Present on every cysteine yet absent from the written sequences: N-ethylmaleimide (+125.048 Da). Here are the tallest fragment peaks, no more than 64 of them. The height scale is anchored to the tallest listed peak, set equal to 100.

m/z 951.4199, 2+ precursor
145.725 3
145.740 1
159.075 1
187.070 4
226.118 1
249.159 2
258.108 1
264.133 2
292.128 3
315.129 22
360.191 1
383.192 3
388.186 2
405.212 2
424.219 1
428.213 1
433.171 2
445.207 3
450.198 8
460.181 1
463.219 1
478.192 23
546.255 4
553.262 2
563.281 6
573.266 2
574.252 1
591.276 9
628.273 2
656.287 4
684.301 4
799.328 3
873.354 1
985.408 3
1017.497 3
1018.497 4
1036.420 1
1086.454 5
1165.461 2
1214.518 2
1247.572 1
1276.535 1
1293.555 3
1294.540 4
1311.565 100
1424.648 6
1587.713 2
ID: GEQYIPQTWDMNYEK [99%]
Elemental formula: C85H120N20O28S
Bonds covered: 10 of 14
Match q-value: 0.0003
Measured neutral mass: 1900.825 Da
Annotated peaks: 1311.565 -> y10; 478.192 -> b4; 315.129 -> b3; 591.276 -> b5; 450.198 -> a4; 563.281 -> a5; 1424.648 -> y11; 1086.454 -> y8; 656.287 -> y10(2+); 187.070 -> b2; 684.301 -> y5; 1294.540 -> y10-NH3; 985.408 -> y7; 292.128 -> int(QY); 799.328 -> y6; 1293.555 -> y10-H2O; 573.266 -> b5-H2O; 1587.713 -> y12; 628.273 -> int(PQTWD); 405.212 -> int(QYI); 553.262 -> y4; 264.133 -> int(QY-CO); 1214.518 -> y9; 226.118 -> int(PQ); 258.108 -> int(EQ); 159.075 -> a2; 574.252 -> b5-NH3; 460.181 -> b4-H2O

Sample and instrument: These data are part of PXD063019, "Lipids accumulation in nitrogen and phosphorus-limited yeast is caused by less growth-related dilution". Species in the dataset: Yarrowia lipolytica and Rhodotorula toruloides. Recorded for this sample: strain: IFO0880; material: cells; method: label-free data-dependent acquisition, Orbitrap Fusion Lumos. Digest: trypsin. The fragments were produced by HCD.